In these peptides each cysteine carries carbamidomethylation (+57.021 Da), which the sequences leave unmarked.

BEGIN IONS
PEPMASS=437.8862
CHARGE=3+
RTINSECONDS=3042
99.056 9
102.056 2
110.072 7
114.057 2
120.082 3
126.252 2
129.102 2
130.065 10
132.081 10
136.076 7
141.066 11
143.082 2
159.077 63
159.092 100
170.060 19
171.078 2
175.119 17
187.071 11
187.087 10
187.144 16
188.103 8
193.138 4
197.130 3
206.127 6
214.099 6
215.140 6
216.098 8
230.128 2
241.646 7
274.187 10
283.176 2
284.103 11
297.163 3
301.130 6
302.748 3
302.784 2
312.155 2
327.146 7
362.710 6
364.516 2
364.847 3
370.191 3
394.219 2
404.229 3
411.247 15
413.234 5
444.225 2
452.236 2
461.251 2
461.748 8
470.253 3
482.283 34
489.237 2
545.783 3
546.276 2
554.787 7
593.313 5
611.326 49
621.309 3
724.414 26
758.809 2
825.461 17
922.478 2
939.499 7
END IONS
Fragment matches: y1 +R 175.12, y2 +V 274.19, y3 +H 411.25, y3^2 206.13, y4 +A 482.28, y4^2 241.65, y5 +E 611.33, y6 +L 724.41, y6^2 362.71, y7 +T 825.46, y7^2 413.23, y8 +N 939.50, y8^2 470.25, b2 +DA 187.07, y3-17 394.22, y5-18 593.31, y5-18^2 297.16, y7-18^2 404.23, y8-17 922.48, y8-18^2 461.25, y8-17^2 461.75, y9-17^2 554.79, a2 159.08, int(TL-28) 187.14, int(NT-28) 188.10, int(TL-18) 197.13, int(TL) 215.14, int(NT) 216.10, int(WN) 301.13, immonium E 102.06, immonium H 110.07, immonium W 159.09
Peptide candidates:
1. DAWNTLEAHVR (prob. 99%)
Modifications: none
Molecular formula: C57H86N18O18
Calculated mass: 1310.6367 Da
Precursor mass error: +0.0 ppm
Cleavages seen: 9 of 10
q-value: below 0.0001
Stretches of unproven order: D1-A2

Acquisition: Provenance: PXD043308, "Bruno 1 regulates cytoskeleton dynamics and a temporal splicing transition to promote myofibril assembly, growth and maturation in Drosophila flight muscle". Sample origin: Drosophila melanogaster. Experimental condition: material: flight muscle. Proteins were cut into peptides with trypsin. Recorded with HCD fragmentation (instrument: Q Exactive HF).